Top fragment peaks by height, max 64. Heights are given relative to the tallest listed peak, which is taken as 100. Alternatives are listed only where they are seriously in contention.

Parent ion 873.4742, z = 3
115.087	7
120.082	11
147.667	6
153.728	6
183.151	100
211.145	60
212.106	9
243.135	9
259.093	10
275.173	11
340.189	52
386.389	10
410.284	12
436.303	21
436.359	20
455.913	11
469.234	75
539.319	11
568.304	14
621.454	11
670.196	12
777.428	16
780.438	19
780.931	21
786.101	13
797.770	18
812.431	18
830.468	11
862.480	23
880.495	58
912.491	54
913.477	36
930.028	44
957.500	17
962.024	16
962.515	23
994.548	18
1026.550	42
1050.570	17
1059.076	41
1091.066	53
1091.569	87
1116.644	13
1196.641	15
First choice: GGLPLEEVTVAEVLAARGYLTGM[Oxidation]AGK (60%); something else (40%)
Measured neutral mass: 2617.401 Da
Peaks accounted for: y21++ 13C at 1091.569 | y18-CH4SO++ at 880.495 | y18++ at 912.491 | y21++ at 1091.066 | y19-CH4SO++ at 930.028 | y20++ at 1026.550 | y16-CH4SO++ at 780.438 | y20-CH4SO++ at 994.548 | y16++ at 812.431 | y19++ at 962.024 | y3 at 275.173

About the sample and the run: Taxon: Homo sapiens. Protein digestion was performed with trypsin. Frag. method: HCD.